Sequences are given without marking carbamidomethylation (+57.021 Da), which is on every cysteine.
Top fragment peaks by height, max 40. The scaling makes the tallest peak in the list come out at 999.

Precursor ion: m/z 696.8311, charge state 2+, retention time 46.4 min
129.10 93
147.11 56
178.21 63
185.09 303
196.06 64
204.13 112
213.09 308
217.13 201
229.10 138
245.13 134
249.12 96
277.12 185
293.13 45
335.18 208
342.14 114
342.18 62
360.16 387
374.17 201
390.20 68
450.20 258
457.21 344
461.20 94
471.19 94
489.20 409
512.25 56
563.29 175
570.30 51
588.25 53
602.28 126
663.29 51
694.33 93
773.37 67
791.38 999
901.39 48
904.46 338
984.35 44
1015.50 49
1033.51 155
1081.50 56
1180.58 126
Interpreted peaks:
791.38	y7
489.20	b4
360.16	b3
457.21	int PMID
904.46	y8
213.09	b2
185.09	a2
450.20	y4
335.18	y3
217.13	int PF-CO
374.17	int PFE
277.12	int FE
563.29	y5
1033.51	y9
229.10	int PM
245.13	int PF
1180.58	y10
602.28	b5
342.14	b3-H2O
204.13	y2
249.12	int FE-CO
461.20	a4
471.19	b4-H2O
129.10	y1-H2O
694.33	y6
390.20	int FEL
773.37	y7-H2O
342.18	int LPM
147.11	y1
588.25	int PMIDM
1015.50	y9-H2O
Suggested sequence: DPFELPMIDMGK [secure, 99%]
Modified residues: none | Molecular formula: C62H97N13O19S2 | Monoisotopic mass: 1391.6465 Da | Cleavages seen: 10 of 11 | Protein match: Uncharacterized protein (Fjoh_2068, A5FI74) | Residues: 181-192 | Observed mass: 1391.648 Da | Stretches of unproven order: D1-P2

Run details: Organism: Flavobacterium johnsoniae UW101. Recorded for this sample: strain: UW101; extract: SDS-PAGE gel bands, trypsin digest. Protein cleavage by trypsin. Instrument: Orbitrap Fusion Lumos.